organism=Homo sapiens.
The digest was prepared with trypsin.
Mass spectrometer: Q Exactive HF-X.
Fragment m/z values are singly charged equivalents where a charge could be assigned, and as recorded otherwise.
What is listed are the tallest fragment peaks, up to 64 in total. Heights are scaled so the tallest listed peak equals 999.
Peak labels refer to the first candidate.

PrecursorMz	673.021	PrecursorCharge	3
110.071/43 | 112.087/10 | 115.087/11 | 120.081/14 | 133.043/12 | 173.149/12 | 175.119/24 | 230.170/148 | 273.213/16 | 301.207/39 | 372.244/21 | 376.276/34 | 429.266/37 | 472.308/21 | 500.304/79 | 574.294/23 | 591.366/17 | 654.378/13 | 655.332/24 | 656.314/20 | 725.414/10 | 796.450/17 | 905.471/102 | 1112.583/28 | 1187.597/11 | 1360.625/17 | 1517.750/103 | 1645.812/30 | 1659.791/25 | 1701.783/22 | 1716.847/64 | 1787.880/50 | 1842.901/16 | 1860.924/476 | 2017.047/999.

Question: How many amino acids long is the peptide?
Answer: The peptide is 16 residues long.

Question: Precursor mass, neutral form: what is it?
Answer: In daltons, 2016.041, from (m/z − 1.00728) × 3.

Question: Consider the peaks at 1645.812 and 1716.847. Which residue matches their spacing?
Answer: Gap of 71.035 observed, consistent with residue mass 71.037 for alanine (A).

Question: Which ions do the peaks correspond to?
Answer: y1 at 376.276 | y3 at 591.366 | y6 at 905.471 | y12 at 1517.750 | y14 at 1645.812 | y15 at 1716.847 | b1 at 301.207 | b2 at 372.244 | b3 at 429.266 | b4 at 500.304 | b6 at 654.378 | b7 at 725.414 | b8 at 796.450 | b10 at 1112.583 | a1 at 273.213 | a4 at 472.308 | p at 2017.047 | immonium R-17 at 112.087 | immonium C(cam) at 133.043 | intact tag at 230.170

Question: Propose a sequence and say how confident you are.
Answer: [TMT6plex]-AAGAPGAAC[Carbamidomethyl]RPGC[Carbamidomethyl]SQK[TMT6plex]
Probability: 99%

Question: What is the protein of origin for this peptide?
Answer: Protein phosphatase 1 regulatory subunit 3D (PPP1R3D, O95685), residues 85 to 100.

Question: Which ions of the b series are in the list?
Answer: b1, b2, b3, b4, b6, b7, b8 and b10.

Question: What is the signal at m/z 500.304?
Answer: That's b4 at m/z 500.304, in other words the first 4 residues (AAGA), charge 1+.